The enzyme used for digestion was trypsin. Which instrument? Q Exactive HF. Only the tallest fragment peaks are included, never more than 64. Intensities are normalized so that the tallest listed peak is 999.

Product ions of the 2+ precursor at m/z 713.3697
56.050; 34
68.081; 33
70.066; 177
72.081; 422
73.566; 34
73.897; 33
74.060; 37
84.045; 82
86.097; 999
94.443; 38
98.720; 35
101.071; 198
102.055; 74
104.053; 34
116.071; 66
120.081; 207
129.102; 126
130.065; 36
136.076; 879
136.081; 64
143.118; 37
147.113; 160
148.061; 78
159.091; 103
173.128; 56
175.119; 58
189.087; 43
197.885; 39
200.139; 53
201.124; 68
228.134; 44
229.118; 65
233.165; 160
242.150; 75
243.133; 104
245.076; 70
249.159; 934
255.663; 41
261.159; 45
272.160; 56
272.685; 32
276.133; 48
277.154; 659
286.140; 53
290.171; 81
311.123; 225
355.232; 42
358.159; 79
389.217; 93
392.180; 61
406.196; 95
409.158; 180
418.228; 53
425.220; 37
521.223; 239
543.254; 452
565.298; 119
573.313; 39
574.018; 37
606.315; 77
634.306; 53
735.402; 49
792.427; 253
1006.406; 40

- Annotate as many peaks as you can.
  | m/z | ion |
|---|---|
| 86.097 | immonium L/I |
| 249.159 | a2 |
| 136.076 | immonium Y |
| 277.154 | b2 |
| 792.427 | y7 |
| 521.223 | b4 |
| 120.081 | immonium F |
| 101.071 | immonium Q |
| 233.165 | int LF-CO |
| 147.113 | y1 |
| 129.102 | y1-H2O |
| 565.298 | y4 |
| 243.133 | int LE |
| 406.196 | b3 |
| 389.217 | int LFQ |
| 84.045 | immonium E-H2O |
| 290.171 | y2 |
| 358.159 | int LED |
| 606.315 | a5 |
| 102.055 | immonium E |
| 245.076 | int ED |
| 201.124 | int DI-CO |
| 229.118 | int DI |
| 272.160 | y2-H2O |
| 418.228 | y3 |
| 634.306 | b5 |
| 286.140 | int DIG |
| 735.402 | y6 |
| 276.133 | int FQ |
| 261.159 | int LF |
| 228.134 | int IGG |

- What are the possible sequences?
  * YLEDIGGLFQE[+14.0157]K	0.90